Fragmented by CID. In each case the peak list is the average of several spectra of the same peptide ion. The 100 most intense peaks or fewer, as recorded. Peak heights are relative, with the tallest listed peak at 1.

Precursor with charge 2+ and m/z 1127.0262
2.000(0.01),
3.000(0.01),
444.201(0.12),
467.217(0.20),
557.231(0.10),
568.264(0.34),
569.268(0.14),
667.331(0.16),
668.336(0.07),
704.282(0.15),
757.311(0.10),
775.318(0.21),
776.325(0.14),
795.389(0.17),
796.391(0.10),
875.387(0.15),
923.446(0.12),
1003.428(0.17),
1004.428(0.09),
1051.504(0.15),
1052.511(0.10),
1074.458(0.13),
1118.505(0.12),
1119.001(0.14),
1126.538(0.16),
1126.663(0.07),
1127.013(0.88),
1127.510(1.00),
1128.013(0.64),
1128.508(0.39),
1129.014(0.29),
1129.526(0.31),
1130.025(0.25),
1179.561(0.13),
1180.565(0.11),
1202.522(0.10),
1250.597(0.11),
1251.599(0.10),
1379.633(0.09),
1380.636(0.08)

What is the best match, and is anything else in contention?
- EATAAMEAVEAQQQQVTYER (confidence 0.99)

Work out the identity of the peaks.
1127.510 prec++ isotope, 1127.013 prec++, 1128.013 prec++ 2nd isotope, 1128.508 prec++ 3rd isotope, 568.264 y_4, 775.318 b_8, 467.217 y_3, 1003.428 b_10, 795.389 y_6, 667.331 y_5, 1051.504 y_8, 704.282 b_7, 1119.001 prec-NH3++ isotope, 776.325 b_8 isotope, 569.268 y_4 isotope, 1074.458 b_11, 1179.561 y_9, 444.201 b_5, 1118.505 prec-NH3++, 923.446 y_7, 1250.597 y_10, 1180.565 y_9 isotope, 757.311 b_8-H2O, 1251.599 y_10 isotope, 1052.511 y_8 isotope, 1202.522 b_12, 557.231 b_6-H2O, 796.391 y_6 isotope, 1004.428 b_10 isotope, 1379.633 y_11, 1380.636 y_11 isotope, 668.336 y_5 isotope